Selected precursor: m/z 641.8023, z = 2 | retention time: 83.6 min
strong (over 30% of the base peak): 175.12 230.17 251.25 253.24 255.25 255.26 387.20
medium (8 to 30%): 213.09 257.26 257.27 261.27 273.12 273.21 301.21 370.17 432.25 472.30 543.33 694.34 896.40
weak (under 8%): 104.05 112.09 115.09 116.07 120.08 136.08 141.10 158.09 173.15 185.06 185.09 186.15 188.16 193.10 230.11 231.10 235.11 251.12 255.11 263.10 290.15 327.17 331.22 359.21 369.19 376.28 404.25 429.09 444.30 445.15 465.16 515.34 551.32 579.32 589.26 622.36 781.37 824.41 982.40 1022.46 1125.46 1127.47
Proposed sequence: [TMT6plex]-AMFDSDPDR (confidence 0.99)
Modifications: a TMT 6/10/11-plex tag on the N-terminus | Chemical formula: C51[13C]4H84N13[15N]O19S | Mass error: +3.0 ppm | Intensity explained: 55% | Cleavages seen: 8 of 8 | Protein: Glucose-6-phosphate isomerase (A0A3Q2G2P3) | Taxon: Cyprinodon variegatus | Order not shown by the fragments: none
Marked peaks: {"387.20": "y3", "175.12": "y1", "230.17": "cleaved tag", "370.17": "y3-NH3", "694.34": "b4", "896.40": "b6", "301.21": "b1", "432.25": "b2", "273.12": "y2-NH3", "273.21": "a1", "213.09": "int(DP)", "158.09": "y1-NH3", "589.26": "y5", "579.32": "b3", "404.25": "a2", "185.09": "int(DP-CO)", "120.08": "imm F", "290.15": "y2", "781.37": "b5", "112.09": "imm R-NH3", "551.32": "a3", "104.05": "imm M", "263.10": "int(FD)", "982.40": "y8", "465.16": "int(FDSD)", "369.19": "y3-H2O", "235.11": "int(FD-CO)"}

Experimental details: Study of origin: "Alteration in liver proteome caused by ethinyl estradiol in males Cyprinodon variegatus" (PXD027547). The sample is from Cyprinodon variegatus. Recorded for this sample: run type: fraction series; material: liver; sex: male; TMT mix: 5 ethinyl estradiol 100 ng/L pools and 5 solvent control (DMSO) pools; time: 7 days exposure. Digested with trypsin. Spectra were acquired on LTQ Orbitrap Elite.